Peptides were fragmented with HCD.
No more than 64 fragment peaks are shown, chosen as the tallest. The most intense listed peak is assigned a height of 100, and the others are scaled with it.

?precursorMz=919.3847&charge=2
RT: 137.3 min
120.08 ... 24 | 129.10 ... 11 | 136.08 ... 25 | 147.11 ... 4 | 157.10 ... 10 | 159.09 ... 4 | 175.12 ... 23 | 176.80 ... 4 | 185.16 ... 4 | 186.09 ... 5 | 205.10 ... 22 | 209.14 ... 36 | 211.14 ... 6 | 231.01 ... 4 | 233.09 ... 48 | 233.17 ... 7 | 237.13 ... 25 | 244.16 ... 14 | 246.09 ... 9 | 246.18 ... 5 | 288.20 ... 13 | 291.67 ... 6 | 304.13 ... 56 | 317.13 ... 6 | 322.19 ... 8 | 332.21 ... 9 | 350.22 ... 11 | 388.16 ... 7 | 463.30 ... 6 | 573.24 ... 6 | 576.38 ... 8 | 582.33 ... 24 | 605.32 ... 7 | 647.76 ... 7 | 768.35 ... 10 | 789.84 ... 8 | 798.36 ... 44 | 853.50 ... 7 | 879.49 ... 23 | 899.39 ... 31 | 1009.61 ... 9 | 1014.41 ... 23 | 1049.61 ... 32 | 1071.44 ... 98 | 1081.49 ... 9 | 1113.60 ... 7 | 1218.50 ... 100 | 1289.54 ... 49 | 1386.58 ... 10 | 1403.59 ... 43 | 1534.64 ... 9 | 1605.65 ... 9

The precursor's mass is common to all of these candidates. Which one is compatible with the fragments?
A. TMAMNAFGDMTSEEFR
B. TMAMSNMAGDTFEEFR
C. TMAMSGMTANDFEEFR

Answer A: TMAMNAFGDMTSEEFR. The counts of b and y ions that match are 13 for A, 7 for B and 7 for C.

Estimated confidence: 90%
What each peak is: y1 175.12, y2 322.19, y6 768.35, y7 899.39, y8 1014.41, y9 1071.44, y10 1218.50, y11 1289.54, y12 1403.59, y13 1534.64, y14 1605.65, b2 233.09, b3 304.13, a2 205.10, internal NA 186.09, internal MN 246.09, internal AMN 317.13, internal AMNA 388.16, F immonium 120.08